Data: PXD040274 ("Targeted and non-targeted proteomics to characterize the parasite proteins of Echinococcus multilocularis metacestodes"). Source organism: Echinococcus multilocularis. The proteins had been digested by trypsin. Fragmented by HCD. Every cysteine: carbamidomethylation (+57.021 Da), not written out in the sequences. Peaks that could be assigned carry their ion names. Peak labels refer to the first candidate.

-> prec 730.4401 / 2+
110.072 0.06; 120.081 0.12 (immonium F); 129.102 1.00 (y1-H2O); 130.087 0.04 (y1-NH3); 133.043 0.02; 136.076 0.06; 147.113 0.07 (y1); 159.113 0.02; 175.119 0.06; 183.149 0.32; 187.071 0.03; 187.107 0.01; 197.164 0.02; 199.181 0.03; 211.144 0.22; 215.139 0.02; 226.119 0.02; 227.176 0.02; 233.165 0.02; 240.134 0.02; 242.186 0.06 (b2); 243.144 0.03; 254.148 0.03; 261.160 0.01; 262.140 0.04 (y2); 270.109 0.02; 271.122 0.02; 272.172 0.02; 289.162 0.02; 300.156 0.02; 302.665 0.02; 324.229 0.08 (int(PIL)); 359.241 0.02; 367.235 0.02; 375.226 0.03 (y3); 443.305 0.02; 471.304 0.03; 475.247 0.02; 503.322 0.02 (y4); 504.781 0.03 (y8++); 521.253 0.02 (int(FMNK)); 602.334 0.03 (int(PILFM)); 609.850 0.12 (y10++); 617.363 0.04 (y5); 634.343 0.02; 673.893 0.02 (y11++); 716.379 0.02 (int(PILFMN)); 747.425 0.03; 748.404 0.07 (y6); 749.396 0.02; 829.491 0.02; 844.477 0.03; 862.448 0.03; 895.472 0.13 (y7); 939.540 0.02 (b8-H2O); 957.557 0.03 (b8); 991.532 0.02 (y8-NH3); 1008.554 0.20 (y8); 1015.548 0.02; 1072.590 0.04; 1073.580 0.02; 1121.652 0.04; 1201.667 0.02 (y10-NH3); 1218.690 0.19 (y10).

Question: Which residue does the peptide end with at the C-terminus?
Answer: Lysine, written K.

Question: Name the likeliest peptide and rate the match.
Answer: IKPILFMNKLDK (prob. 0.99)

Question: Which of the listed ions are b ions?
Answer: b2 and b8.

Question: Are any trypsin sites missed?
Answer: Yes: after K9 (1 in all).

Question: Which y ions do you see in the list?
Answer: y1, y2, y3, y4, y5, y6, y7, y8, y10 and y11.